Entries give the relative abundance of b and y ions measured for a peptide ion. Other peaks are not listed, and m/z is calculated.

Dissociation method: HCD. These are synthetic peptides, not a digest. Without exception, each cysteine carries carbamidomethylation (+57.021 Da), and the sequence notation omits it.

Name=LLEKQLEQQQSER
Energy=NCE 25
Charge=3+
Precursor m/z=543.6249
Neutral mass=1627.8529
Peak m/z,Intensity,label
701.850,100.0,y11(2+)
758.392,30.1,y12(2+)
519.252,26.4,y4
227.175,25.4,b2
647.311,21.8,y5
391.194,18.1,y3
775.369,15.7,y6
637.328,12.8,y10(2+)
854.498,11.3,b7
725.456,7.8,b6
491.782,6.7,b8(2+)
427.753,5.4,b7(2+)
555.811,5.3,b9(2+)
388.188,5.1,y6(2+)
612.372,4.5,b5
982.557,4.1,b8
904.412,3.4,y7
175.119,3.1,y1
619.841,2.7,b10(2+)
356.218,2.7,b3
324.159,2.6,y5(2+)
304.162,2.4,y2
1145.555,2.1,y9
1017.496,2.1,y8
452.710,1.7,y7(2+)
260.130,1.7,y4(2+)
573.281,1.4,y9(2+)
1110.615,1.3,b9
484.313,1.2,b4
363.231,1.1,b6(2+)
509.252,0.6,y8(2+)
663.357,0.2,b11(2+)
306.689,0.2,b5(2+)

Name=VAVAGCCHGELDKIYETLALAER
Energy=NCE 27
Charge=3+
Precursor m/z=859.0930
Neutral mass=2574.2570
Peak m/z,Intensity,label
171.113,100.0,b2
1065.557,99.0,y9
1153.549,74.1,y20(2+)
270.181,70.6,b3
755.861,64.3,b14(2+)
1118.030,58.6,y19(2+)
902.494,51.3,y8
773.452,49.7,y7
559.320,48.4,y5
1203.083,28.0,y21(2+)
672.404,27.8,y6
1178.642,27.1,y10
699.319,25.8,b13(2+)
488.283,24.8,y4
837.392,20.9,b15(2+)
341.218,20.8,b4
1009.504,18.0,y17(2+)
375.199,17.8,y3
175.119,17.2,y1
653.872,17.0,y11(2+)
1269.535,16.8,b12
860.959,14.0,y15(2+)
1089.520,12.7,y18(2+)
929.489,12.7,y16(2+)
1041.424,11.3,b10
901.914,10.1,b16(2+)
855.360,9.4,b8
1238.602,8.8,y22(2+)
711.385,7.8,y12(2+)
304.162,7.6,y2
767.927,6.5,y13(2+)
952.438,6.3,b17(2+)
635.271,6.0,b12(2+)
1397.630,5.8,b13
1008.979,5.5,b18(2+)
1044.498,4.7,b19(2+)
1306.737,4.7,y11
1421.763,3.4,y12
558.270,3.2,b6
398.240,3.1,b5
832.449,2.9,y14(2+)
912.381,2.2,b9
521.216,1.8,b10(2+)
1101.040,1.7,b20(2+)
577.758,1.3,b11(2+)

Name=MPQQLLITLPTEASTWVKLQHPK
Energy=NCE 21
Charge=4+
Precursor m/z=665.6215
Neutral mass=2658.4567
Peak m/z,Intensity,label
811.438,100.0,y14(2+)
541.295,48.6,y14(3+)
925.518,8.9,b8
918.504,7.7,y16(2+)
711.386,7.7,b6
578.989,5.6,y15(3+)
824.470,4.9,b7
1038.602,4.5,b9
712.388,4.5,y12(2+)
762.912,3.9,y13(2+)
867.981,3.6,y15(2+)
598.302,3.5,b5
647.867,2.3,y11(2+)
650.367,2.2,y17(3+)
975.046,1.8,y17(2+)
612.348,1.3,y10(2+)
622.367,1.0,y5
244.166,1.0,y2
147.113,0.9,y1

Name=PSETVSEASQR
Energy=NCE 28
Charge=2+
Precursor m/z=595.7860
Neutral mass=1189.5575
Peak m/z,Intensity,label
677.321,100.0,y6
877.437,43.9,y8
1093.512,43.2,y10
776.390,42.4,y7
1006.480,35.4,y9
185.092,27.3,b2
415.182,27.0,b4
314.135,26.3,b3
590.289,24.5,y5
514.251,20.1,b5
461.247,17.4,y4
390.210,11.6,y3
175.119,8.9,y1
601.283,3.9,b6
801.362,3.4,b8
730.325,3.3,b7
547.260,2.6,y10(2+)
303.178,2.2,y2

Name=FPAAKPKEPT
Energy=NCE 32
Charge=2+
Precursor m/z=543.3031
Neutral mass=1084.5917
Peak m/z,Intensity,label
469.769,100.0,y9(2+)
217.118,79.1,y2
571.309,20.1,y5
245.128,18.7,b2
841.478,18.0,y8
869.488,11.6,b8
316.166,10.7,b3
387.203,9.1,b4
515.298,9.1,b5
770.441,7.8,y7
421.243,7.0,y8(2+)
483.774,5.3,b9(2+)
699.404,5.2,y6
938.531,4.9,y9
120.066,4.4,y1
346.161,3.1,y3
435.248,2.6,b8(2+)
740.445,1.7,b7
474.256,1.2,y4
385.724,1.1,y7(2+)
350.205,0.7,y6(2+)
370.726,0.5,b7(2+)
612.350,0.4,b6

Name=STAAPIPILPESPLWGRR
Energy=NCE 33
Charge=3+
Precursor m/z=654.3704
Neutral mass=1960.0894
Peak m/z,Intensity,label
710.907,100.0,y12(2+)
815.975,85.4,y14(2+)
260.124,19.4,b3
887.012,16.1,y16(2+)
549.296,13.4,y9(2+)
851.494,11.5,y15(2+)
605.838,10.8,y10(2+)
331.161,9.3,b4
1097.585,8.3,y9
175.119,8.0,y1
189.087,7.0,b2
662.380,3.1,y11(2+)
871.490,2.9,y7
436.248,2.7,y7(2+)
1420.806,2.5,y12
428.214,1.6,b5
541.298,1.6,b6
1210.669,1.6,y10
784.458,0.9,y6
574.321,0.9,y4
388.242,0.2,y3
392.732,0.2,y6(2+)

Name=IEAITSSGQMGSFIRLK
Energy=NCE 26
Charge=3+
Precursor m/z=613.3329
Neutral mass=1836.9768
Peak m/z,Intensity,label
798.432,100.0,y15(2+)
706.372,51.0,y13(2+)
243.134,33.4,b2
862.954,26.3,y16(2+)
762.914,22.2,y14(2+)
314.171,18.0,b3
655.848,12.2,y12(2+)
612.332,5.0,y11(2+)
820.504,4.4,y7
951.544,2.7,y8
427.255,2.7,b4
568.816,2.0,y10(2+)
416.298,1.6,y3
676.450,1.1,y5
1136.625,1.0,y10
147.113,0.9,y1
1223.656,0.9,y11
529.382,0.9,y4
528.303,0.8,b5
887.447,0.8,b9
260.197,0.8,y2
476.276,0.7,y8(2+)
1310.688,0.3,y12
540.305,0.3,y9(2+)
1411.736,0.3,y13
410.756,0.2,y7(2+)

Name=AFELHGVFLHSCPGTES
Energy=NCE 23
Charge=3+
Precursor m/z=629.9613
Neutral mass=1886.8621
Peak m/z,Intensity,label
891.917,100.0,b16(2+)
827.396,47.6,b15(2+)
776.872,34.1,b14(2+)
699.835,28.9,b12(2+)
490.214,11.0,y5
235.092,10.1,y2
598.298,5.3,b5
219.113,5.1,b2
348.155,4.0,b3
576.303,4.0,b10(2+)
754.388,3.7,b7
1398.662,3.6,b12
901.457,3.3,b8
106.050,3.2,y1
1014.541,3.1,b9
835.386,3.1,y15(2+)
1151.600,2.8,b10
336.140,2.3,y3
748.361,1.8,b13(2+)
461.239,1.7,b4
655.320,1.7,b6
619.819,1.2,b11(2+)
770.864,1.0,y14(2+)
1238.632,0.9,b11
737.277,0.9,y7
393.162,0.6,y4
645.793,0.6,y12(2+)

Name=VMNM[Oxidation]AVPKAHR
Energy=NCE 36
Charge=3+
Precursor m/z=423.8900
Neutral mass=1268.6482
Peak m/z,Intensity,label
608.363,100.0,y5
175.119,26.9,y1
778.468,21.3,y7
707.431,14.0,y6
304.685,12.2,y5(2+)
383.215,11.5,y3
511.310,6.4,y4
312.178,3.9,y2
520.277,3.4,y9(2+)
345.159,2.4,b3
231.116,1.5,b2
354.219,0.9,y6(2+)

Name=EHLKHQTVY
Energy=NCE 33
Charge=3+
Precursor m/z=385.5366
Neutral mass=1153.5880
Peak m/z,Intensity,label
182.081,100.0,y1
267.109,49.1,b2
380.193,19.2,b3
437.730,7.5,b7(2+)
387.206,4.5,b6(2+)
508.288,3.8,b4
773.405,1.6,b6
281.150,1.4,y2
487.264,1.1,b8(2+)
874.453,1.0,b7

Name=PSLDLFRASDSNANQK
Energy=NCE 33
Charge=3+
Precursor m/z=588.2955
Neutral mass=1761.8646
Peak m/z,Intensity,label
833.413,100.0,y15(2+)
789.897,46.3,y14(2+)
733.355,33.8,y13(2+)
185.092,32.8,b2
147.113,24.4,y1
675.842,22.0,y12(2+)
661.326,15.4,y6
619.300,15.0,y11(2+)
413.203,11.4,b4
652.318,9.4,b12(2+)
275.171,8.4,y2
687.836,7.1,b13(2+)
574.294,7.0,y5
551.780,6.6,b10(2+)
595.296,5.1,b11(2+)
389.214,4.9,y3
460.251,3.8,y4